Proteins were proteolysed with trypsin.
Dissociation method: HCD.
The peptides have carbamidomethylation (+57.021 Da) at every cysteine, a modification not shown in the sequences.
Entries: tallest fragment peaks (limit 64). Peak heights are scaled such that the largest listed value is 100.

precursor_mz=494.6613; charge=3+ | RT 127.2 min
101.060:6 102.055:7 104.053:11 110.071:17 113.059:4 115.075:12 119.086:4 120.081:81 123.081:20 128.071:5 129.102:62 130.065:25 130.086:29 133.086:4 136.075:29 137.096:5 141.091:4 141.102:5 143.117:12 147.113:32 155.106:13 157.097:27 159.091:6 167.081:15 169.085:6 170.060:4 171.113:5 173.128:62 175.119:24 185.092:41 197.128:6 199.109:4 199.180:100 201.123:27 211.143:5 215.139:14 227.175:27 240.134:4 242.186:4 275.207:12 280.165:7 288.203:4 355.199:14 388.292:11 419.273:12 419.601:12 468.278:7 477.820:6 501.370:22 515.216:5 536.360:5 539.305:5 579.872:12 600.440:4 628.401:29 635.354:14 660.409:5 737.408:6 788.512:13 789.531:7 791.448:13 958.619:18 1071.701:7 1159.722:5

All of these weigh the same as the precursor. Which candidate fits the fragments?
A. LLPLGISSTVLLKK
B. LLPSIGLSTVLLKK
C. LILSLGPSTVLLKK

Choice B, LLPSIGLSTVLLKK. Matches (b and y ions) = 9 for A, 12 for B and 8 for C.

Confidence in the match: 0.99
Fragment annotation: 129.10 = y1-H2O+, 130.09 = y1-NH3+, 147.11 = y1+, 199.18 = a2+, 227.18 = b2+, 275.21 = y2+, 355.20 = int PSIG, 388.29 = y3+, 468.28 = int PSIGL, 501.37 = y4+, 536.36 = y10++, 579.87 = y11++, 600.44 = y5+, 628.40 = y12++, 788.51 = y7+, 958.62 = y9+, 1071.70 = y10+